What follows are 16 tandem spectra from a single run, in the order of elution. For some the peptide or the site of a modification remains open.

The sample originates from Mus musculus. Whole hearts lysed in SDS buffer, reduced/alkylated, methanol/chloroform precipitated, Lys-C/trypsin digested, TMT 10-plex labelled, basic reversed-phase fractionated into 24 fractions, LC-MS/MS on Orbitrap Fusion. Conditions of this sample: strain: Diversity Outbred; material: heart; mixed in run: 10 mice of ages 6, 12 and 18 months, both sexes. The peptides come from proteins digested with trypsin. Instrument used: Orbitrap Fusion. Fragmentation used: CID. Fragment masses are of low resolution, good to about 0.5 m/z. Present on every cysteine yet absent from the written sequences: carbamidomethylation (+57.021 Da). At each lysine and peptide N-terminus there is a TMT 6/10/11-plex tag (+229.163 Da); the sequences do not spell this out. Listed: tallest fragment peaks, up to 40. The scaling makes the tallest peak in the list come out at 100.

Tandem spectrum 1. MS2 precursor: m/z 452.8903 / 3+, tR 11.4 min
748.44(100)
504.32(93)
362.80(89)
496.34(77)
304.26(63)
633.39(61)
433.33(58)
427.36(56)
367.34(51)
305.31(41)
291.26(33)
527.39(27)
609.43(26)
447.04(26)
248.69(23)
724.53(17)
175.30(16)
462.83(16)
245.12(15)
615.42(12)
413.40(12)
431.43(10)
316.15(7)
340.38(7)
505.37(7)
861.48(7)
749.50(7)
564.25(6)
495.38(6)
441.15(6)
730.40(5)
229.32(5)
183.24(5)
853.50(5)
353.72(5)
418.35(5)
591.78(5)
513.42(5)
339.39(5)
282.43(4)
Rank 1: HELDEAEER 0.99
Precursor mass error: -2.2 ppm | Share of listed intensity explained: 84% | Residues whose order the peaks leave open: none
Peak assignments:
- 175.30: y1
- 304.26: y2
- 433.33: y3
- 504.32: y4
- 633.39: y5
- 748.44: y6
- 861.48: y7
- 431.43: y7(2+)
- 367.34: b1
- 496.34: b2
- 248.69: b2(2+)
- 609.43: b3
- 724.53: b4
- 362.80: b4(2+)
- 853.50: b5
- 427.36: b5(2+)
- 462.83: b6(2+)
- 527.39: b7(2+)
- 615.42: y5-18
- 730.40: y6-18
- 418.35: b5-18(2+)
- 339.39: a1
- 447.04: precursor-18(3+)
- 505.37: y4 13C
- 749.50: y6 13C

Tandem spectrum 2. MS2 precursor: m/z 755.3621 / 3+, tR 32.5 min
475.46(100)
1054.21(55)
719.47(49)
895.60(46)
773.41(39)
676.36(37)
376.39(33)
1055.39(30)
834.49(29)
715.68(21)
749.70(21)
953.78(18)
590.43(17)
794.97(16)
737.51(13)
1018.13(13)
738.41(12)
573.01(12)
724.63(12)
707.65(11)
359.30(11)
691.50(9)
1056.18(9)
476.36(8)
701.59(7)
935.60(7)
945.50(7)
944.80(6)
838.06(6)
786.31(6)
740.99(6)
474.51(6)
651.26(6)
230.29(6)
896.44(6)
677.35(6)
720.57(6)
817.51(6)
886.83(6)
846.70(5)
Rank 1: ESTESSNTTIEDEDVK with a sodium ion in place of a proton (+21.982 Da) (unlocalised) 0.90
From protein: Calcium/calmodulin-dependent protein kinase type II subunit delta (Camk2d, Q6PHZ2) | Protein positions: 329-344
Peak assignments:
- 376.39: y1
- 475.46: y2
- 590.43: y3
- 719.47: y4
- 834.49: y5
- 794.97: y12(2+)
- 953.78: y15(2+)
- 359.30: b1
- 676.36: b4
- 715.68: b11(2+)
- 773.41: b12(2+)
- 838.06: b13(2+)
- 895.60: b14(2+)
- 701.59: y4-18
- 817.51: y5-17
- 749.70: precursor-18(3+)
- 476.36: y2 13C
- 677.35: b4 13C
- 720.57: y4 13C

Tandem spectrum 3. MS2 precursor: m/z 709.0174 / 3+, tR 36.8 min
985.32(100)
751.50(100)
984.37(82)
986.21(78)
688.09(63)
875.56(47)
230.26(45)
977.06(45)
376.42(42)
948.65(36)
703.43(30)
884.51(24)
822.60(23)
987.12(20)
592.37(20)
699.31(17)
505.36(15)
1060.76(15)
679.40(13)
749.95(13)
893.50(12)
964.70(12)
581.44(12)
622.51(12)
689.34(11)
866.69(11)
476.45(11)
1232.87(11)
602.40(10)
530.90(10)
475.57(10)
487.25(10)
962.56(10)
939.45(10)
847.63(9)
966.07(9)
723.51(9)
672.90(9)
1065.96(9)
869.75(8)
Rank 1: no confident match

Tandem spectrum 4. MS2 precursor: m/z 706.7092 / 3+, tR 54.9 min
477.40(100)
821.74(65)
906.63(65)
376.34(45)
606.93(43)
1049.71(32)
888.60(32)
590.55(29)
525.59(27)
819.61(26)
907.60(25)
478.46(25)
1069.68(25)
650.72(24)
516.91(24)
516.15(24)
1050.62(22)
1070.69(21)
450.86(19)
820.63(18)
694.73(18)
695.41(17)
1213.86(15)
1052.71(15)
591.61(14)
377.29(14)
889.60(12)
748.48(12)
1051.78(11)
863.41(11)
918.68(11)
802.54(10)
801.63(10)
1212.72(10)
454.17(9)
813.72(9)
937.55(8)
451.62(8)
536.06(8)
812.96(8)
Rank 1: M[Oxidation]ATQASTLYSNN[Deamidated]ITK 0.70; or M[Oxidation]ATQASTLYSN[Deamidated]NITK 0.30
The site of the modification is ambiguous.
From protein: NAD(P) transhydrogenase, mitochondrial (Nnt, Q61941) | Protein positions: 380-394
Peak assignments (top candidate):
- 376.34: y1
- 477.40: y2
- 590.55: y3
- 819.61: y5
- 906.63: y6
- 1069.68: y7
- 748.48: b5
- 1049.71: b8
- 525.59: b8(2+)
- 1212.72: b9
- 606.93: b9(2+)
- 650.72: b10(2+)
- 821.74: b13(2+)
- 801.63: y5-18
- 802.54: y5-17
- 888.60: y6-18
- 478.46: y2 13C
- 591.61: y3 13C
- 907.60: y6 13C
- 1050.62: b8 13C
- 1070.69: y7 13C

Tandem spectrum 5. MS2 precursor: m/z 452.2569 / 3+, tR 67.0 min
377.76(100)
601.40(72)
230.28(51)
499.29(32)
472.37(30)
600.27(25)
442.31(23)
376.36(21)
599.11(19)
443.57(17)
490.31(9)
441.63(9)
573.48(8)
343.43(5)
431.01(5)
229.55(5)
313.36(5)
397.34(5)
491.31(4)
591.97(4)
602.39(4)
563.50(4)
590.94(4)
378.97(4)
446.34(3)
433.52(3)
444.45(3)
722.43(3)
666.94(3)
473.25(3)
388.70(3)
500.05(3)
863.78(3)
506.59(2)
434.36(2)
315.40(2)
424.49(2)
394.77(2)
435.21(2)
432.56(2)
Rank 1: IEEALGDK and a sodium ion in place of a proton (+21.982 Da), position not fixed by the fragments 0.80; or another sequence or form 0.20
Peak assignments:
- 376.36: y1
- 377.76: y5(2+)
- 442.31: y6(2+)
- 343.43: b1
- 472.37: b2
- 601.40: b3
- 490.31: b7(2+)
- 315.40: a1
- 573.48: a3
- 473.25: b2 13C
- 602.39: b3 13C

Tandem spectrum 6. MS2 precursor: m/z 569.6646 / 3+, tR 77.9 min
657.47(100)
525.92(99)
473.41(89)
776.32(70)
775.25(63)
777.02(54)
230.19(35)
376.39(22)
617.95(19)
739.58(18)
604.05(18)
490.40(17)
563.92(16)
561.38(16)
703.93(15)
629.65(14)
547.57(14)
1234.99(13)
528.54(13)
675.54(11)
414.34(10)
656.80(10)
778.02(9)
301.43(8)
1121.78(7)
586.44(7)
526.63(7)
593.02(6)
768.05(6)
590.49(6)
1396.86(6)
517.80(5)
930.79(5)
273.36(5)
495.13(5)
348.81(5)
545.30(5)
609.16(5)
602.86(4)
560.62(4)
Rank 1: unknown

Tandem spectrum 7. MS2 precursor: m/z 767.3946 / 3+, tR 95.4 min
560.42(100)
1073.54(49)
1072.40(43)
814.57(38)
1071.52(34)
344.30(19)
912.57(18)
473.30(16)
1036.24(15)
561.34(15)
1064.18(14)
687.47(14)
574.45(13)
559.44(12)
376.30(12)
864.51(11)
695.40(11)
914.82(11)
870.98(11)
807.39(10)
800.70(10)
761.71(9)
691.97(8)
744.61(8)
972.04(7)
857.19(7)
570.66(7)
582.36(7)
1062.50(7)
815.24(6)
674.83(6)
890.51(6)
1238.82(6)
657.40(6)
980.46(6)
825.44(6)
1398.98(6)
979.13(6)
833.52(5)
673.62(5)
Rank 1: no confident match

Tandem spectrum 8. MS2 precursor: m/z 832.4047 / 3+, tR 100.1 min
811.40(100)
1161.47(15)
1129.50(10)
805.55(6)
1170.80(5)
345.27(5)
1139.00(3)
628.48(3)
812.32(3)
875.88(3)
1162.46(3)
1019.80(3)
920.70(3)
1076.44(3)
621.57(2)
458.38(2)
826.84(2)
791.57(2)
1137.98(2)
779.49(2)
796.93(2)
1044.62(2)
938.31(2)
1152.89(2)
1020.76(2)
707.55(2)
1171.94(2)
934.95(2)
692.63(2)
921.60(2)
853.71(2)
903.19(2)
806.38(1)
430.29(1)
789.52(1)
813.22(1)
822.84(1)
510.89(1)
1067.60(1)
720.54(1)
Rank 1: DLYANNVLSGGTTM[Oxidation]YPGIADR with a sodium ion in place of a proton (+21.982 Da); the site is not settled 0.30; or DLYANNVLSGGTTMYP[Oxidation]GIADR with a sodium ion in place of a proton (+21.982 Da); the site is not settled 0.10; or another sequence or form 0.60
The site of the modification is ambiguous.
Peak assignments (top candidate):
- 938.31: y18(2+)
- 1076.44: y20(2+)
- 345.27: b1
- 458.38: b2
- 621.57: b3
- 920.70: b6
- 1161.47: b20(2+)
- 1044.62: y9-17
- 779.49: y15-18(2+)
- 826.84: precursor-18(3+)
- 921.60: b6 13C

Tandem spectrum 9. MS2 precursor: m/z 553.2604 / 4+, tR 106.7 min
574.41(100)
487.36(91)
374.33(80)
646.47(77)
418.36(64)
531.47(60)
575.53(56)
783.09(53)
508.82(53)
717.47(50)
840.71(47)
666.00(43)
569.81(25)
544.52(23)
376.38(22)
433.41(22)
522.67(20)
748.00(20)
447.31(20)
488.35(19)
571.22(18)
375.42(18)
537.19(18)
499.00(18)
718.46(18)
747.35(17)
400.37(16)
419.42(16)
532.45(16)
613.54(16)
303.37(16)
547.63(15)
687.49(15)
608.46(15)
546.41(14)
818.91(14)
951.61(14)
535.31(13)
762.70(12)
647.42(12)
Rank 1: TSIDAYDNFDNISLAQR + a calcium ion in place of two protons (+37.947 Da) (site open) 0.90
Peak assignments:
- 303.37: y2
- 374.33: y3
- 487.36: y4
- 574.41: y5
- 687.49: y6
- 666.00: y11(2+)
- 747.35: y12(2+)
- 783.09: y13(2+)
- 840.71: y14(2+)
- 418.36: b2
- 531.47: b3
- 646.47: b4
- 717.47: b5
- 762.70: b11(2+)
- 818.91: b12(2+)
- 400.37: b2-18
- 375.42: y3 13C
- 419.42: b2 13C
- 488.35: y4 13C
- 647.42: b4 13C
- 718.46: b5 13C

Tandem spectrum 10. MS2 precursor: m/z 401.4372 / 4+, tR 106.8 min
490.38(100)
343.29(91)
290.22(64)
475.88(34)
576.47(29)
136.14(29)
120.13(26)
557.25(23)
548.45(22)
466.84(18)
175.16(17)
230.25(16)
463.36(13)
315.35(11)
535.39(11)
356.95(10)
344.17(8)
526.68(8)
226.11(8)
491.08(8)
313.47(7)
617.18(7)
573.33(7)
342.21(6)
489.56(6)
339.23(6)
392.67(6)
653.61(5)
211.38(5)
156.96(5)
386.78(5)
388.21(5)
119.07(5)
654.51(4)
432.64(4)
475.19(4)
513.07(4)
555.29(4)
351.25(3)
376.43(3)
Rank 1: LFYSTFATDDR and a calcium ion in place of two protons (+37.947 Da), position not fixed by the fragments 0.90
From protein: Enoyl-CoA hydratase, mitochondrial (Echs1, Q8BH95) | Protein positions: 262-272
Peak assignments:
- 175.16: y1
- 290.22: y2
- 475.88: y8(2+)
- 557.25: y9(2+)
- 343.29: b1
- 490.38: b2
- 653.61: b3
- 466.84: y8-18(2+)
- 548.45: y9-18(2+)
- 315.35: a1
- 120.13: imm(F)
- 136.14: imm(Y)

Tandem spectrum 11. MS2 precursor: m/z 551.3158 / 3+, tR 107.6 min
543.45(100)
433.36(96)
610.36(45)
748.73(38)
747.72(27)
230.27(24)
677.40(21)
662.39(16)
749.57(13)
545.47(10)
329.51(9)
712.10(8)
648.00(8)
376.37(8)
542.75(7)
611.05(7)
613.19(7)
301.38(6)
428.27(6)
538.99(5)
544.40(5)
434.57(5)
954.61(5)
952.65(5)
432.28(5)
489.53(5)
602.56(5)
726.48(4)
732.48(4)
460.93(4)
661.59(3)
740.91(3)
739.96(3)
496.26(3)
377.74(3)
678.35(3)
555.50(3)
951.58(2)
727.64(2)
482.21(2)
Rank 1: no confident match

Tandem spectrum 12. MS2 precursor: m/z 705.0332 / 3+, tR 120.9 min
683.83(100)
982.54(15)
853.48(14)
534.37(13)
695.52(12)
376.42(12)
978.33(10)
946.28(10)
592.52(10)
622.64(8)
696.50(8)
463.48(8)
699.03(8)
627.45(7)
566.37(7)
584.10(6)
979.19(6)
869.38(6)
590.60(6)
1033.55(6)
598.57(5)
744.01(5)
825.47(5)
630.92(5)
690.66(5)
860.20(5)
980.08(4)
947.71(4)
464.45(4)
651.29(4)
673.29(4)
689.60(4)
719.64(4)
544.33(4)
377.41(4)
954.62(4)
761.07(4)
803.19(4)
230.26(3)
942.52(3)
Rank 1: no peptide assigned

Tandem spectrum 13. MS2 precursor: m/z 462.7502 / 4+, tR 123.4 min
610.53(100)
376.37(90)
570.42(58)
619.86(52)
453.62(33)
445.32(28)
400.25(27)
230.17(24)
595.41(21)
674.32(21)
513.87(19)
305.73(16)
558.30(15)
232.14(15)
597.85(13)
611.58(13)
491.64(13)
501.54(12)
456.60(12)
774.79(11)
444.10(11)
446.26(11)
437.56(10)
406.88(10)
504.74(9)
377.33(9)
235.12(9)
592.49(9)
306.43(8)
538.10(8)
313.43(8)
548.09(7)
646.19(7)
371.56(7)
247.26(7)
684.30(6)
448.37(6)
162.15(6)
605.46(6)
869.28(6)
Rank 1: AVTGTDVDIVFSK with a calcium ion in place of two protons (+37.947 Da); the site is not settled 0.90
From protein: Tubulin polymerization-promoting protein family member 3 (Tppp3, Q9CRB6) | Protein positions: 49-61
Peak assignments:
- 376.37: y1
- 610.53: y3
- 305.73: y3(2+)
- 538.10: y7(2+)
- 595.41: y8(2+)
- 646.19: y9(2+)
- 674.32: y10(2+)
- 774.79: y12(2+)
- 400.25: b2
- 501.54: b3
- 558.30: b4
- 437.56: b7(2+)
- 513.87: b8(2+)
- 570.42: b9(2+)
- 619.86: b10(2+)
- 445.32: y2-18
- 592.49: y3-18
- 684.30: b11-18(2+)
- 377.33: y1 13C
- 446.26: y2-18 13C
- 611.58: y3 13C

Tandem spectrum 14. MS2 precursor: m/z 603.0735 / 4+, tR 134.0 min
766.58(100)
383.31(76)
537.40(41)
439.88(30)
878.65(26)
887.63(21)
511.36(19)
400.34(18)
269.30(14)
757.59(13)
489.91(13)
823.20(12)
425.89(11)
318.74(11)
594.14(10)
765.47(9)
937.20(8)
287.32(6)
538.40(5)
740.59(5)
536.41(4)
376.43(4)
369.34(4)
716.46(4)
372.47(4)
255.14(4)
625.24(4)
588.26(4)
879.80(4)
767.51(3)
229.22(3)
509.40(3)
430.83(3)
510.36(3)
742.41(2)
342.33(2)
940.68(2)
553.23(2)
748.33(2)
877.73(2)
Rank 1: GIHVEIPGAQAESLGPLQVAR with a calcium ion in place of two protons (+37.947 Da) (unlocalised) 0.40; or another sequence or form 0.60
Peak assignments:
- 342.33: y6(2+)
- 740.59: y7
- 940.68: y9
- 766.58: y15(2+)
- 823.20: y16(2+)
- 887.63: y17(2+)
- 937.20: y18(2+)
- 287.32: b1
- 400.34: b2
- 537.40: b3
- 269.30: b3(2+)
- 318.74: b4(2+)
- 765.47: b5
- 383.31: b5(2+)
- 878.65: b6
- 439.88: b6(2+)
- 229.22: y2-17
- 757.59: y15-18(2+)
- 509.40: a3
- 538.40: b3 13C
- 879.80: b6 13C

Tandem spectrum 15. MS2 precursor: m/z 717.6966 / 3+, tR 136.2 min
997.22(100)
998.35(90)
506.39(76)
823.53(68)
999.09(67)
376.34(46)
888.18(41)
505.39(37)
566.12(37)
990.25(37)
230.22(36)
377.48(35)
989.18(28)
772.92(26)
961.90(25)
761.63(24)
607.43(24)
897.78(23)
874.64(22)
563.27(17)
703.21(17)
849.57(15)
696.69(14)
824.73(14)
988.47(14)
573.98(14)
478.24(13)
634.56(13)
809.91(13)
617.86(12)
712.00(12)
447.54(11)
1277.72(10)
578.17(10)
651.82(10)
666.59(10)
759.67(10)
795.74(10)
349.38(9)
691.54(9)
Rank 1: none found

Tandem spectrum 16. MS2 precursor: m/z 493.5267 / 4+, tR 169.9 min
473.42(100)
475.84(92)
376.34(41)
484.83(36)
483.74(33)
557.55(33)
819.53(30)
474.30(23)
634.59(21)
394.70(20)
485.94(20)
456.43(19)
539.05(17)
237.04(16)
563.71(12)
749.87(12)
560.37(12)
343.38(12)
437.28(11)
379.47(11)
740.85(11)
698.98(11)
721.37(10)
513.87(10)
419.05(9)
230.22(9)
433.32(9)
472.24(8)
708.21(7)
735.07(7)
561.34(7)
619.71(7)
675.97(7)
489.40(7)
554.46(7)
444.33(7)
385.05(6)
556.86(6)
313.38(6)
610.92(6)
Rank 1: ILTFDQLALESPK and a calcium ion in place of two protons (+37.947 Da), position not fixed by the fragments 0.90
From protein: Large ribosomal subunit protein eL18 (Rpl18, P35980) | Protein positions: 120-132
Peak assignments:
- 376.34: y1
- 473.42: y2
- 560.37: y3
- 634.59: y9(2+)
- 708.21: y10(2+)
- 343.38: b1
- 819.53: b5
- 698.98: y10-18(2+)
- 456.43: b2 or y6(2+)
- 557.55: b3 or b8-18(2+)